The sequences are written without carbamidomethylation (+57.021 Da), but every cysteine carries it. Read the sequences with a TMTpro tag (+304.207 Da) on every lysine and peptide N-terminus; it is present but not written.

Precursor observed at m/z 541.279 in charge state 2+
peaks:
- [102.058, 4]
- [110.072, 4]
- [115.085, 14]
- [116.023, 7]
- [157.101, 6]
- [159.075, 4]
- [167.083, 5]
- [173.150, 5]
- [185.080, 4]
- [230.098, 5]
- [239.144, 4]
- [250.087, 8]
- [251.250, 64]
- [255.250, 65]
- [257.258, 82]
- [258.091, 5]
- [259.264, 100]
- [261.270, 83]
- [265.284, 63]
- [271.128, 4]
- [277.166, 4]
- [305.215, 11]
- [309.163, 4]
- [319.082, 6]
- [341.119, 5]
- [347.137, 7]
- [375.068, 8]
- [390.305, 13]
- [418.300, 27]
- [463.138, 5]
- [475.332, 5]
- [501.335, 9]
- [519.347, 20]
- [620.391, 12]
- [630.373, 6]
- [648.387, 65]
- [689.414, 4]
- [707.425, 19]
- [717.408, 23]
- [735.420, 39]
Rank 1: LTESPCA (confidence 0.95)
Mods: only the fixed ones | Chemical formula: C39[13C]7H77N9[15N]2O16S | Backbone bonds with an ion: 5 of 6 | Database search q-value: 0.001 | Source protein: Endoplasmin (Hsp90b1, G3HQM6) | Peptide ends: one end was not made by the enzyme
Fragment ions:
648.39 → b3
735.42 → b4
418.30 → b1
717.41 → b4-H2O
519.35 → b2
707.43 → a4
390.31 → a1
620.39 → a3
305.22 → cleaved tag
501.34 → b2-H2O
250.09 → y2
347.14 → y3
630.37 → b3-H2O

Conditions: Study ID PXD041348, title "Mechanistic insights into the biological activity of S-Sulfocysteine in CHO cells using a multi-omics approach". In terms of species, the sample is from Cricetulus griseus. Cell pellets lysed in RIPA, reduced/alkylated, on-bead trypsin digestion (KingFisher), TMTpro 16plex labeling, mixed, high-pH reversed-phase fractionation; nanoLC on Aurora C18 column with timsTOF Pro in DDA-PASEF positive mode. Experimental condition: run type: fraction series; strain: CHO-K1 GS; material: cells; extract: tryptic peptides, high pH reversed-phase fraction; fraction: fraction 1. Enzymatic digestion was performed using trypsin. Instrument: timsTOF Pro.